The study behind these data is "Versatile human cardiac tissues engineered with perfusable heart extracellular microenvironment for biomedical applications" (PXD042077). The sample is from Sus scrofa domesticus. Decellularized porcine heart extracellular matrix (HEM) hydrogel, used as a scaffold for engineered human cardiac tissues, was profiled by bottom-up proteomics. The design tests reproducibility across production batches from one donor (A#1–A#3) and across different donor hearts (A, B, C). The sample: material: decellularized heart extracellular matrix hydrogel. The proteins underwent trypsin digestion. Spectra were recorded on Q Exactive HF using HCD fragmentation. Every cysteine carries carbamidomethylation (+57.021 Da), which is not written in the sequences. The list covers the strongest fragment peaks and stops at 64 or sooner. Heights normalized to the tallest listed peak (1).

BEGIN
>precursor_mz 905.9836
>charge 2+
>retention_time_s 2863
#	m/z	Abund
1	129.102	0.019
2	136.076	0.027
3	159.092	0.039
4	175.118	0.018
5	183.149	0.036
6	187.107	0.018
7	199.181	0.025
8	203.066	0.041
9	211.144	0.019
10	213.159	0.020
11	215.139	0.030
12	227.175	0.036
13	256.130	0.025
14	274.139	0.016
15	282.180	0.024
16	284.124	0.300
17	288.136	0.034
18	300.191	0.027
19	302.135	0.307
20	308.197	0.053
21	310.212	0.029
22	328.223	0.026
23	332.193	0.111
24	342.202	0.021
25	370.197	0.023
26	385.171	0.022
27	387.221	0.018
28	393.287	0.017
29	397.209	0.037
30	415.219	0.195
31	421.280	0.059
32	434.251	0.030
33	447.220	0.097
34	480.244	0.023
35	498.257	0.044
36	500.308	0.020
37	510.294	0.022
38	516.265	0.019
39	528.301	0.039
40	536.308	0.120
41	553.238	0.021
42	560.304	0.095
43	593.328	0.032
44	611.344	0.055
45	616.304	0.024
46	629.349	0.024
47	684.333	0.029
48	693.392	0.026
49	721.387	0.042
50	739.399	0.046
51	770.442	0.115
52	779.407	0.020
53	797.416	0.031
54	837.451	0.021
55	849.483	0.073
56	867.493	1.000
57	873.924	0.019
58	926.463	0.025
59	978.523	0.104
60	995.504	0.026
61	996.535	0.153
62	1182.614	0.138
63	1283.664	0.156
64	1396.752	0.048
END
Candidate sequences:
1. DSVLLTWEPPIIDGGAK [firm]
PTMs: none
Mass error: +0.8 ppm
Share of listed intensity explained: 89%
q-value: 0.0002
Precursor neutral mass: 1809.953 Da
Identified fragments:
332.193 y4
447.220 y5 +D
560.304 y6 +I
770.442 y8 +PI
867.493 y9 +P
434.251 y9^2+
996.535 y10 +E
1182.614 y11 +W
1283.664 y12 +T
1396.752 y13 +L
203.066 b2 +DS
302.135 b3 +V
415.219 b4 +L
528.301 b5 +L
629.349 b6 +T
129.102 y1-H2O
849.483 y9-H2O
978.523 y10-H2O
284.124 b3-H2O
397.209 b4-H2O
510.294 b5-H2O
611.344 b6-H2O
797.416 b7-H2O
926.463 b8-H2O
274.139 a3
387.221 a4
500.308 a5
183.149 PI-CO internal
187.107 SV internal
199.181 LL-CO internal
211.144 PI internal
213.159 VL internal
215.139 LT internal
227.175 LL internal
282.180 SVL-H2O internal
288.136 TW internal
300.191 SVL internal
308.197 PPI internal
310.212 LLT-H2O internal
328.223 LLT internal
342.202 IID internal
421.280 PPII internal
536.308 PPIID internal
593.328 PPIIDG internal
159.092 imm. W